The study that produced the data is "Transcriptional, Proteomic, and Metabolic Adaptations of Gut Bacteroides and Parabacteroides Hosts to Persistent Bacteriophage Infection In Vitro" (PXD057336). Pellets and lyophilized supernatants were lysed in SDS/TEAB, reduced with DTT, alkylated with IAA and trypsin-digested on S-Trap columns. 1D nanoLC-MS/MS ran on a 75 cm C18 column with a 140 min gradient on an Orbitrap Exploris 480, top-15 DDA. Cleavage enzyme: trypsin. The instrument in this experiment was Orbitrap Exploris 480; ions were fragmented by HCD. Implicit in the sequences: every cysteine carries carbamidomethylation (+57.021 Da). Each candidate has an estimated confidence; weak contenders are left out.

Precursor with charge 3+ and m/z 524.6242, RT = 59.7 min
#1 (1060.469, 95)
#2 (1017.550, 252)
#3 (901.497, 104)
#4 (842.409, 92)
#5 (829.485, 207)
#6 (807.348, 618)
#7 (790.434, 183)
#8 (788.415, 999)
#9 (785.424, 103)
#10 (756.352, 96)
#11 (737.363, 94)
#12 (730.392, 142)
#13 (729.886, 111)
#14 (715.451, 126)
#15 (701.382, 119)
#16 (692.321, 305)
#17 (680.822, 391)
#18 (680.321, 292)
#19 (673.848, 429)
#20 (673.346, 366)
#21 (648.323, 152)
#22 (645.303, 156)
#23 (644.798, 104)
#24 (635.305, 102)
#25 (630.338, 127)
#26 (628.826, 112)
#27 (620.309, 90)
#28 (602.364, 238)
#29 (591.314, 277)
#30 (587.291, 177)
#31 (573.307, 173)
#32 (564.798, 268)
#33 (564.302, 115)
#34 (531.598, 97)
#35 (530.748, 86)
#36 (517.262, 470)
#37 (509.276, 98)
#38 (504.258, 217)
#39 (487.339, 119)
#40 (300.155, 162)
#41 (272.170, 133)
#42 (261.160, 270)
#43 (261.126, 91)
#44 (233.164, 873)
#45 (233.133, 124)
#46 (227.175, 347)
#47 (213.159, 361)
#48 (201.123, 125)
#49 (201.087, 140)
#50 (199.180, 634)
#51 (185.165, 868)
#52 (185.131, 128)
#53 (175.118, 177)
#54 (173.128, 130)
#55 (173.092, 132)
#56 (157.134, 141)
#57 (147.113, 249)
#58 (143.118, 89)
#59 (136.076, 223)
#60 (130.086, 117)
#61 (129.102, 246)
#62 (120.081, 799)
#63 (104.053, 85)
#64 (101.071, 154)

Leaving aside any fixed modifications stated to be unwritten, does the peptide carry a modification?
No reportable modification.

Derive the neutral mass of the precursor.
Result 1570.851 Da; calc: (m/z − 1.00728) × 3.

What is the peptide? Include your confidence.
ILAEQGMNIDAIKR, probability 0.99

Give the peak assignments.
y1 (175.118), y4 (487.339), y5 (602.364), y6 (715.451), y7 (829.485), y9 (1017.550), y9^2 (509.276), y10^2 (573.307), y12^2 (673.346), y13^2 (729.886), b2 (227.175), y10-H2O^2 (564.302), y10-NH3^2 (564.798), y11-H2O^2 (628.826), a2 (199.180), int. IDA (300.155), immonium Q (101.071), immonium M (104.053), y12^2 iso1 (673.848), y13^2 iso1 (730.392)
Likely co-fragmented peptide: FLSALPEGSK (2+, m/z 524.79): y1 (147.113), b2 (261.160), y5 (517.262), y7 (701.382), y8 (788.415), y9 (901.497)